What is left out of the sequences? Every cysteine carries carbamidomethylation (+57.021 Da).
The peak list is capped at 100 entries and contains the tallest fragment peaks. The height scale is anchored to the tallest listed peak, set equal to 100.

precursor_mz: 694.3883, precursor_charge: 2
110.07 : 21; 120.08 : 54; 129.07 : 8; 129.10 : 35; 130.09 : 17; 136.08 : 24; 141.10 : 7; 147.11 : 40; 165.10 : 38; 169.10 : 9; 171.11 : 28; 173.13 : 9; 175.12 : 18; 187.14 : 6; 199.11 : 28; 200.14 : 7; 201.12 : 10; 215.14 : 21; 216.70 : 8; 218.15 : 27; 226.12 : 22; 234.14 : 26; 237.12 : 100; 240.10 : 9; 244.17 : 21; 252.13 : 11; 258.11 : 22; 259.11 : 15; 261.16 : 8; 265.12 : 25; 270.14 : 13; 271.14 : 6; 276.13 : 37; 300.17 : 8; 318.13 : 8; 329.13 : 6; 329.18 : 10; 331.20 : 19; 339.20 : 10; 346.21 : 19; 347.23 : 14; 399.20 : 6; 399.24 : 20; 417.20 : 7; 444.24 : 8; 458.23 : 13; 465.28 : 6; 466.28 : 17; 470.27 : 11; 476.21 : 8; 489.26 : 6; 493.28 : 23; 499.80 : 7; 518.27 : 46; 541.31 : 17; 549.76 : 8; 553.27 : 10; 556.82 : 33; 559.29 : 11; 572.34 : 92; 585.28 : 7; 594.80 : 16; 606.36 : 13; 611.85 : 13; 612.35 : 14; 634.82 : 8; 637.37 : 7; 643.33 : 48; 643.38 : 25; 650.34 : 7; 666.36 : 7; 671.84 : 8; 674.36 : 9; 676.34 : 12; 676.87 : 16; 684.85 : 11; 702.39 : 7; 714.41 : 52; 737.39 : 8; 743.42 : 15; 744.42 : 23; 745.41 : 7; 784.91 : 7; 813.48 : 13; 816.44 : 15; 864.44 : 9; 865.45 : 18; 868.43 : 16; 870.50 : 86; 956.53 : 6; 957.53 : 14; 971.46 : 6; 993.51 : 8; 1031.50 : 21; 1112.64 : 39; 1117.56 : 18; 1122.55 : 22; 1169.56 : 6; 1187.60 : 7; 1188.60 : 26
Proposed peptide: FQK(gg)GVAAPQLSK
ID confidence: 0.99
Also possible: none
Modifications: a diglycine remnant of ubiquitin on K3; Chemical formula: C62H102N18O18; Theoretical neutral mass: 1386.7619 Da; Precursor mass error: +0.1 ppm; Matched intensity: 39%; Bonds covered: 9 of 11; Taxon: Phaffia rhodozyma; Precursor neutral mass: 1386.762 Da; Stretches of unproven order: F1-Q2, P8-Q9
Labelled peaks:
mz,ion
120.08,imm. F
129.10,y1-H2O
130.09,y1-NH3
147.11,y1
234.14,y2
259.11,b2-NH3
276.13,b2
329.18,int QLS
339.20,int PQL
347.23,y3
399.24,int K(gg)GV
470.27,int K(gg)GVA
518.27,b3
556.82,y10++
572.34,y5
611.85,y11-H2O++
612.35,y11-H2O++ 13C
643.38,y6
674.36,b5
714.41,y7
813.48,y8
816.44,b7
870.50,y9
1112.64,y10

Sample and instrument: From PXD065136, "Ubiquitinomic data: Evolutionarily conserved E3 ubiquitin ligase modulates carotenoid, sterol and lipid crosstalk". This one is from Phaffia rhodozyma. Recorded for this sample: strain: CBS 6938; genotype: wild type; material: cells; time: 12 h culture; extract: K-ε-GG ubiquitin remnant peptide enrichment. The digesting enzyme was trypsin. Peptides were fragmented with HCD and the spectra were recorded on Q Exactive HF-X.